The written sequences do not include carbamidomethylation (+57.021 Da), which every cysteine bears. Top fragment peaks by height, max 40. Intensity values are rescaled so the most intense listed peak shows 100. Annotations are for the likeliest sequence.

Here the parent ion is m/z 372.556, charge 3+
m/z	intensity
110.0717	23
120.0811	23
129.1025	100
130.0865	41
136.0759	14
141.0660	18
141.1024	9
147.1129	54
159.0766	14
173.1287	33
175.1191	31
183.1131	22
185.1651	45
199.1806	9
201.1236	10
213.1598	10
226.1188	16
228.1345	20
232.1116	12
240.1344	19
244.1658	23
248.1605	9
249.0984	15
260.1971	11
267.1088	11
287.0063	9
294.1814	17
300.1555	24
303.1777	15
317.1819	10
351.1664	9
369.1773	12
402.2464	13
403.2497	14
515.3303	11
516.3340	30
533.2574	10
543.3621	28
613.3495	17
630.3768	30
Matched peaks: y1 175.12 | y4 515.33 | b3 317.18 | b3-NH3 300.16
Leading candidate: KSTIGNQVIR (fairly confident, 90%)
Mods: none
Molecular formula: C47H86N16O15
Theoretical neutral mass: 1114.6459 Da
Share of listed intensity explained: 9%
Cleavages seen: 3 of 9
Protein: Dynamin-3 (Dnm3, Q8BZ98)
Organism: Mus musculus

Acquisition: Material from Mus musculus was analysed. Experimental condition: strain: C57BL/6J; material: isolated lung alveolar type 2 cells; genotype: wild type (WT/CreERT). The protease used was trypsin. Spectra from Q Exactive HF, fragmentation method HCD.